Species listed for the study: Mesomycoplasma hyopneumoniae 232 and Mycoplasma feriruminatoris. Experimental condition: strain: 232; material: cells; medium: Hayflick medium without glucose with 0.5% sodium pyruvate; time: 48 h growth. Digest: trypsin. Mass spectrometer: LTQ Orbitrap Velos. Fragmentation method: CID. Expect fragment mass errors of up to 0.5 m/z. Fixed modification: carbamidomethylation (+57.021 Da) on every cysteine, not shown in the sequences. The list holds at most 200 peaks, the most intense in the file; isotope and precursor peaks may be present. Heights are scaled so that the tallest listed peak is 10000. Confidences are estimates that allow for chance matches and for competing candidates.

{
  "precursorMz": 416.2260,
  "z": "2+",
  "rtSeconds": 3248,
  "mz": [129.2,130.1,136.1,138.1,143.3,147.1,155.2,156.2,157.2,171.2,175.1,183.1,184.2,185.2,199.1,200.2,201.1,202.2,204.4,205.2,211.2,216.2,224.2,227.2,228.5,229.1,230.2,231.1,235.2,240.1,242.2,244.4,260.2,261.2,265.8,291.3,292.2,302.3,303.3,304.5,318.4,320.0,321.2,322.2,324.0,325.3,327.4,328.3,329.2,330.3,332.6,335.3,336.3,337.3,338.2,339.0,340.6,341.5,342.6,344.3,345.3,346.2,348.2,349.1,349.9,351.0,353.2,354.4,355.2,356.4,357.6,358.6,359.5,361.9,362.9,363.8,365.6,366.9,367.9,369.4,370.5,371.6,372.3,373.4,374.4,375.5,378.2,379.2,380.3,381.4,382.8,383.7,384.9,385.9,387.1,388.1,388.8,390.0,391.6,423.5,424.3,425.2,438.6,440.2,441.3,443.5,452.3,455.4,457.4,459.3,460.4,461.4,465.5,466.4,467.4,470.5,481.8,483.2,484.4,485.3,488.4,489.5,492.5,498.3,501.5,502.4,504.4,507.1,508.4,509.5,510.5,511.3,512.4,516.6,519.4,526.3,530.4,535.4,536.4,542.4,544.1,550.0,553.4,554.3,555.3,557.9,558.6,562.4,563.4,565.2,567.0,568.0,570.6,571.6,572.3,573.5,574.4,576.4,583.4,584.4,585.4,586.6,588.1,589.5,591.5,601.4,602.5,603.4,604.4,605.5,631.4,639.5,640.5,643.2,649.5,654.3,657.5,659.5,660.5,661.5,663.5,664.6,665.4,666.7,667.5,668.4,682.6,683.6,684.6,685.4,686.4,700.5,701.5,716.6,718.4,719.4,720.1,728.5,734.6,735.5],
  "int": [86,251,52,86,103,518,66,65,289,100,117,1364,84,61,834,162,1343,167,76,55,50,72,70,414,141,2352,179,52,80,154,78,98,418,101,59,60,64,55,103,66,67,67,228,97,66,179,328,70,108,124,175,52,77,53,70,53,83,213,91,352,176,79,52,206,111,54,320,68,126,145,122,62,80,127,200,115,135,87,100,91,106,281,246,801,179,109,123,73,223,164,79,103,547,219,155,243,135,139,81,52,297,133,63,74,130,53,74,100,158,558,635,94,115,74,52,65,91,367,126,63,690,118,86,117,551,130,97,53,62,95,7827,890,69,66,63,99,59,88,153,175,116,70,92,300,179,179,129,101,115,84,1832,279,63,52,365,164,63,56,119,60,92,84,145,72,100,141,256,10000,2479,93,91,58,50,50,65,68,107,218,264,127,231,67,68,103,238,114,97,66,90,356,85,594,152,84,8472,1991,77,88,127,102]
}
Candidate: LDDDLLK
Probability correct: 99%
Molecular formula: C36H62N8O14
Monoisotopic mass: 830.4385 Da
Error: -1.3 ppm
Share of listed intensity explained: 49%
Cleavages seen: 6 of 6
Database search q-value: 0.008
Taxon: Mesomycoplasma hyopneumoniae
Precursor neutral mass: 830.437 Da
Order taken from the database: none
Peak assignments: 147.1 = y1, 201.1 = a2, 229.1 = b2, 260.2 = y2, 344.3 = b3, 373.4 = y3, 374.4 = y3 M+1, 459.3 = b4, 488.4 = y4, 489.5 = y4 M+1, 554.3 = b5-H2O, 572.3 = b5, 573.5 = b5 M+1, 603.4 = y5, 604.4 = y5 M+1, 667.5 = b6-H2O, 668.4 = b6-H2O M+1, 685.4 = b6, 686.4 = b6 M+1, 700.5 = y6-H2O, 701.5 = y6-H2O M+1, 718.4 = y6, 719.4 = y6 M+1